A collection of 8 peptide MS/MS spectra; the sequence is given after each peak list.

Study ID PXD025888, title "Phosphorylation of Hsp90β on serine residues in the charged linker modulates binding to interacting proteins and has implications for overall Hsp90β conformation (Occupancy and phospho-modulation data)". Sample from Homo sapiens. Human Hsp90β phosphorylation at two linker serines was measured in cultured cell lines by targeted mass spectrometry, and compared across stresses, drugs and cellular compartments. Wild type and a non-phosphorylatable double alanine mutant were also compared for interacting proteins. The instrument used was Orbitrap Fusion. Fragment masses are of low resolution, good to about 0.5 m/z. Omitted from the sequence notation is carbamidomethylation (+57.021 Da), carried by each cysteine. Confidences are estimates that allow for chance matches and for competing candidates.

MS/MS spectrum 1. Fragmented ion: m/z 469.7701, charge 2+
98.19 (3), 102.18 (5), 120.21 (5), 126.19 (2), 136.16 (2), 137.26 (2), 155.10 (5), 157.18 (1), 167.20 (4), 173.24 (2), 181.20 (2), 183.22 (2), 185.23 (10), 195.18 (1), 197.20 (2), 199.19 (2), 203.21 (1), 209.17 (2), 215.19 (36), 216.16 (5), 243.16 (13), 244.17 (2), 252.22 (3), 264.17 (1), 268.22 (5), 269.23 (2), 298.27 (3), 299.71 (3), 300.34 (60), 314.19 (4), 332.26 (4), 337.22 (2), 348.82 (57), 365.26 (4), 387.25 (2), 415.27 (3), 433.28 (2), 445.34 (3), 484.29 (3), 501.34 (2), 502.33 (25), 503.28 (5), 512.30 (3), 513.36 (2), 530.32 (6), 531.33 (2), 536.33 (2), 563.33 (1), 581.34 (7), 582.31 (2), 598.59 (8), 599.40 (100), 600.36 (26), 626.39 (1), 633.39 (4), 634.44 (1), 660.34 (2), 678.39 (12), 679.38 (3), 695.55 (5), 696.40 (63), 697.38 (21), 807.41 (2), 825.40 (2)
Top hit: IEPPGLFR(+10.01)
Confidence: firm, 99%
Also possible: none
Annotation: 599.40 y5; 696.40 y6; 300.34 y5(2+); 348.82 y6(2+); 215.19 a2; 600.36 y5 isotope; 502.33 y4; 697.38 y6 isotope; 243.16 b2; 678.39 y6-H2O; 185.23 y1; 581.34 y5-H2O; 120.21 imm. F; 503.28 y4 isotope; 167.20 y1-H2O; 332.26 y2; 314.19 y2-H2O; 445.34 y3; 484.29 y4-H2O; 807.41 y7-H2O

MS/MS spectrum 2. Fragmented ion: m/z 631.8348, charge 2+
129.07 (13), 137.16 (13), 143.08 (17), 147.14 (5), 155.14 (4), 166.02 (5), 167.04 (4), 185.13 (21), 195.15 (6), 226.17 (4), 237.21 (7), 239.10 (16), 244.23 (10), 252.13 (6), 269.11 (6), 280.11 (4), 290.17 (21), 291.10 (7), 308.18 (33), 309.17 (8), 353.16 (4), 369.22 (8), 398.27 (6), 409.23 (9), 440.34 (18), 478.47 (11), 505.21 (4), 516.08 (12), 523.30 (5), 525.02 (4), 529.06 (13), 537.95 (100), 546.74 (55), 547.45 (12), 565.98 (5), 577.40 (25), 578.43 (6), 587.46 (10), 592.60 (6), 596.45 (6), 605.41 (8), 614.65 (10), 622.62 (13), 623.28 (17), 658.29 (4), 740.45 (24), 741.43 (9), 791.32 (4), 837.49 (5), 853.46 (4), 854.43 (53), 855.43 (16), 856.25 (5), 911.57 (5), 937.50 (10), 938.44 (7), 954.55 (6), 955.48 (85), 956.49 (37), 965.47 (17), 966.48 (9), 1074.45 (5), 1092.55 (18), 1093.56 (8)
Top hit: AVHTNYHAALR(+10.01)
Confidence: firm, 99%
Also possible: none
Annotation: 537.95 y9-H2O(2+); 955.48 y8; 546.74 y9(2+); 854.43 y7; 956.49 y8 isotope; 308.18 b3; 577.40 y5; 740.45 y6; 185.13 y1; 290.17 b3-H2O; 1092.55 y9; 440.34 y4; 143.08 a2; 965.47 b9; 855.43 y7 isotope; 478.47 y8(2+); 937.50 y8-H2O or a9; 587.46 y10-H2O(2+); 409.23 b4; 966.48 b9 isotope; 741.43 y6 isotope; 1093.56 y9 isotope; 369.22 y3; 596.45 y10(2+); 578.43 y5 isotope; 523.30 b5; 837.49 y7-NH3; 658.29 a6; 505.21 b5-H2O

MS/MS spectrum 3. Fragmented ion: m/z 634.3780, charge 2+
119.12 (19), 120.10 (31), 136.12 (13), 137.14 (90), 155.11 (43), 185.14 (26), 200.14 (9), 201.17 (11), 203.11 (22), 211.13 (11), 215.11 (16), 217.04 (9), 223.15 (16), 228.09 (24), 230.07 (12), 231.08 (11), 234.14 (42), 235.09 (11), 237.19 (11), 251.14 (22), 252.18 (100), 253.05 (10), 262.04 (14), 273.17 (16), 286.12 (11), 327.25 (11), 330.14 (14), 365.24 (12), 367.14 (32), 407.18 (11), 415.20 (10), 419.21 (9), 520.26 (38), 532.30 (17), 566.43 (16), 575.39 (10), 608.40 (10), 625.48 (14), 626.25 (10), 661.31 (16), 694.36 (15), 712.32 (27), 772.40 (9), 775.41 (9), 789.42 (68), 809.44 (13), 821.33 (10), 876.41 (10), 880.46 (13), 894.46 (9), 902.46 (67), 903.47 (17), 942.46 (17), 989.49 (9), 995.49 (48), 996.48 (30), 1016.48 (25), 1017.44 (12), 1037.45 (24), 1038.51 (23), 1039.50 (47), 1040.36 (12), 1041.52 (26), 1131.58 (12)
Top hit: K(+8.01)K(+8.01)WDLSELPK(+8.01)
Confidence: firm, 99%
Also possible: none
Annotation: 252.18 y2; 137.14 y1-H2O; 995.49 y8; 155.11 y1; 234.14 y2-H2O; 996.48 y8 isotope; 1016.48 b8; 566.43 y9(2+); 273.17 b2; 694.36 y6; 625.48 p-H2O(2+); 809.44 y7; 1017.44 b8 isotope; 1131.58 y9; 365.24 y3

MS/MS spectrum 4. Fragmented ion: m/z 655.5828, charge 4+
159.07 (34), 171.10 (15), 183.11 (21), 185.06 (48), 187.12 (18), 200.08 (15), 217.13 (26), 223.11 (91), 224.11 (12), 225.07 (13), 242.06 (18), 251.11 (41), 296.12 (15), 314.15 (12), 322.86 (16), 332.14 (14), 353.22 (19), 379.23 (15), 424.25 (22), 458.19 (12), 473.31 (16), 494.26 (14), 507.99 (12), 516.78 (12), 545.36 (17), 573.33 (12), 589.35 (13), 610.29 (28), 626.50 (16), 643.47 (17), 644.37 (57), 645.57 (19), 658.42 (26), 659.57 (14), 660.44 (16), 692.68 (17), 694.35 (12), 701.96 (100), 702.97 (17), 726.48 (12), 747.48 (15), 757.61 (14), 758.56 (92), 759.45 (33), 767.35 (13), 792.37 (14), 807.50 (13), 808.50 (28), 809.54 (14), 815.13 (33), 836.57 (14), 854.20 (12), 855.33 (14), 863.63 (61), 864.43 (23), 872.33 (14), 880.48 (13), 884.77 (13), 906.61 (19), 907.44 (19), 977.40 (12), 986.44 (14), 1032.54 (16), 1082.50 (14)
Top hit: ESPFSTSASPLLSGSQHFDVPPR(+10.01)R(+10.01)
Confidence: firm, 99%
Also possible: none
Annotation: 701.96 y12(2+); 758.56 y13(2+); 863.63 y15(2+); 644.37 y5; 185.06 y1; 759.45 y6; 815.13 y14(2+); 217.13 b2; 645.57 y5 isotope; 906.61 y7; 545.36 y4; 322.86 y5(2+); 296.12 b3-H2O; 807.50 b8; 314.15 b3

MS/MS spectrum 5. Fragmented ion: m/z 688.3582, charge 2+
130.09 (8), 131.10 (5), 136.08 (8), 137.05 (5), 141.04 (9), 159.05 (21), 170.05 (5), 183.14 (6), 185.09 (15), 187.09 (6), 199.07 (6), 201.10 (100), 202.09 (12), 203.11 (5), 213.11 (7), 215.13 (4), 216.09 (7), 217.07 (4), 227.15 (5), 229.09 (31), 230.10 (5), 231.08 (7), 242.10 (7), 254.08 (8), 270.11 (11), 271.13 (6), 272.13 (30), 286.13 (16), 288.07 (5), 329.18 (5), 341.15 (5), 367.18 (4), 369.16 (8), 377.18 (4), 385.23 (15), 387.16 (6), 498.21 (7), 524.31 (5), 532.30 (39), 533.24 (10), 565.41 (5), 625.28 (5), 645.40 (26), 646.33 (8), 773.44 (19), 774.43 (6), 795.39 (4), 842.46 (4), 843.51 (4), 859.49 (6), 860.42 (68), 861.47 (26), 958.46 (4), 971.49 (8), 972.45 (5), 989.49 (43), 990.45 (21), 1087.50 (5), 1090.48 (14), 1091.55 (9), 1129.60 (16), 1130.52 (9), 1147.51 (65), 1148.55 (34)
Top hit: DLGTESQIFISR(+10.01)
Confidence: firm, 99%
Also possible: none
Annotation: 201.10 a2; 860.42 y7; 1147.51 y10; 989.49 y8; 532.30 y4; 1148.55 y10 isotope; 229.09 b2; 272.13 y2; 861.47 y7 isotope; 645.40 y5; 990.45 y8 isotope; 773.44 y6; 286.13 b3; 1129.60 y10-H2O; 385.23 y3; 185.09 y1; 1090.48 y9; 533.24 y4 isotope; 1091.55 y9 isotope; 254.08 y2-H2O; 369.16 b4-H2O; 646.33 y5 isotope; 971.49 y8-H2O; 498.21 b5-H2O; 774.43 y6 isotope; 387.16 b4; 1087.50 b10-NH3; 842.46 y7-H2O; 367.18 y3-H2O

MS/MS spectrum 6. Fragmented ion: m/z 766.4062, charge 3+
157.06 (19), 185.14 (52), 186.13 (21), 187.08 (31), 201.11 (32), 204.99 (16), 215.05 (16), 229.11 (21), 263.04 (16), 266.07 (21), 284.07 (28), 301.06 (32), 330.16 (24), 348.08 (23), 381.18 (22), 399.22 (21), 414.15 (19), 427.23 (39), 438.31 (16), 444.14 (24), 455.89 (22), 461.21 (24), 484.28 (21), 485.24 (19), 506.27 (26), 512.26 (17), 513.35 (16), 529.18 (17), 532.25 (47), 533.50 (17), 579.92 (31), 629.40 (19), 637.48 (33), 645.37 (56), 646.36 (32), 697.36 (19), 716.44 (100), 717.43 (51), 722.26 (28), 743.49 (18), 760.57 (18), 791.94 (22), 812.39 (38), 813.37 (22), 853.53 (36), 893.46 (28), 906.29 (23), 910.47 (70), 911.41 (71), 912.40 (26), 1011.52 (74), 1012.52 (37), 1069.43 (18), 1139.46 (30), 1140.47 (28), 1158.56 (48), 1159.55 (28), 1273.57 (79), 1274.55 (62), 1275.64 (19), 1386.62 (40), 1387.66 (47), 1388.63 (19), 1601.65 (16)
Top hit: K(+8.01)FDLGQDVIDFTGHALALYR(+10.01)
Confidence: firm, 99%
Also possible: none
Annotation: 716.44 y6; 1273.57 y11; 1011.52 y9; 911.41 b8; 910.47 y8; 1274.55 y11 isotope; 645.37 y5; 185.14 y1; 717.43 y6 isotope; 1158.56 y10; 532.25 y4; 1387.66 b12; 1386.62 y12; 427.23 y7(2+); 812.39 b7; 1012.52 y9 isotope; 853.53 y7; 637.48 y11(2+); 579.92 y10(2+); 1139.46 b10; 1159.55 y10 isotope; 1140.47 b10 isotope; 284.07 b2; 506.27 y9(2+); 912.40 b8 isotope; 444.14 y3-NH3; 461.21 y3; 330.16 y2-H2O; 348.08 y2; 813.37 b7 isotope; 381.18 b3-H2O; 455.89 y8(2+); 484.28 a4; 266.07 b2-H2O; 399.22 b3; 1388.63 b12 isotope; 697.36 b6; 760.57 p-H2O(3+); 743.49 y13(2+); 512.26 b4

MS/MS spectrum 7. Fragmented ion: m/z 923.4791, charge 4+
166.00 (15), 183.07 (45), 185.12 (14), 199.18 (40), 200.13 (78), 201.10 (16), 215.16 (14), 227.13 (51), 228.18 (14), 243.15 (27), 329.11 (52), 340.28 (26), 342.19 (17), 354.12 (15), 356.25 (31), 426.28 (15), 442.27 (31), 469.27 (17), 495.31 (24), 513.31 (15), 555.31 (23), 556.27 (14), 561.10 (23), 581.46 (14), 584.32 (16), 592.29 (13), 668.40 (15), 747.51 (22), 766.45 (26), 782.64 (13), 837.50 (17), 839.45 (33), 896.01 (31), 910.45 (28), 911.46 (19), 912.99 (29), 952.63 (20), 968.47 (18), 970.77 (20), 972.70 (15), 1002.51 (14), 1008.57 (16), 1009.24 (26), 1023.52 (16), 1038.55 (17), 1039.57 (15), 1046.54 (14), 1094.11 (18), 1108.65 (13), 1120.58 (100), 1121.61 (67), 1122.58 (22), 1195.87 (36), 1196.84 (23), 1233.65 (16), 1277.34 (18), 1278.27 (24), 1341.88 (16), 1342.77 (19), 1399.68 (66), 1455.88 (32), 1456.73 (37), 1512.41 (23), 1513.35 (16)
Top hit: AQELLLILDEYWQNHPELHDIPIYYASSLAK(+8.01)
Confidence: firm, 99%
Also possible: none
Annotation: 1120.58 y10; 200.13 b2; 1121.61 y10 isotope; 329.11 b3; 183.07 b2-NH3; 1195.87 y20(2+); 1455.88 y24(2+); 442.27 b4; 912.99 y16(2+); 910.45 y8; 495.31 y5-H2O; 1512.41 y25(2+); 555.31 b5; 747.51 y7; 911.46 y8 isotope; 1277.34 y21(2+) or b21-H2O(2+); 584.32 y6; 1341.88 y22(2+); 1023.52 y9; 1008.57 y25(3+); 1233.65 y11; 668.40 b6; 513.31 y5; 426.28 y4

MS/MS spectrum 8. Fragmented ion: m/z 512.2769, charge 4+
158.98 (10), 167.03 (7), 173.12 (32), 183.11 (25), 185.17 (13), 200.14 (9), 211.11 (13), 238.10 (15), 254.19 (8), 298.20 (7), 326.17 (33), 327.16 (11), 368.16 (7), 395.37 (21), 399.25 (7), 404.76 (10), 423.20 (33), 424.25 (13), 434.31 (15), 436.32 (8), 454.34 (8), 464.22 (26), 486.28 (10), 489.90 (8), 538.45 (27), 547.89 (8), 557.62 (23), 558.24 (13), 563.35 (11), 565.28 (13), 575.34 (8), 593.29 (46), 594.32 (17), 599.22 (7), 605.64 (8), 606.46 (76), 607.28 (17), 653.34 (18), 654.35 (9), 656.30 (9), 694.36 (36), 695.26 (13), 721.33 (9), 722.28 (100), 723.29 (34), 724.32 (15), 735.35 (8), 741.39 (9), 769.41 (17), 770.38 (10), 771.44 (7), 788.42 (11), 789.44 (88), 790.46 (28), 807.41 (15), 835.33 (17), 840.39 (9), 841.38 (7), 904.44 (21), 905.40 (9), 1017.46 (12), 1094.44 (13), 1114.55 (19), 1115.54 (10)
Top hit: R(+10.01)APEEELPPLDPEEIR(+10.01)K(+8.01)
Confidence: firm, 99%
Also possible: none
Annotation: 722.28 b6; 789.44 y6; 606.46 y10(2+); 593.29 b5; 723.29 b6 isotope; 790.46 y6 isotope; 464.22 b4; 395.37 y6(2+); 904.44 y7; 1114.55 y9; 594.32 b5 isotope; 835.33 b7; 238.10 b2; 434.31 y3; 558.24 y9(2+); 1017.46 y8; 563.35 y4; 1115.54 y9 isotope; 404.76 y10(3+); 905.40 y7 isotope; 575.34 b5-H2O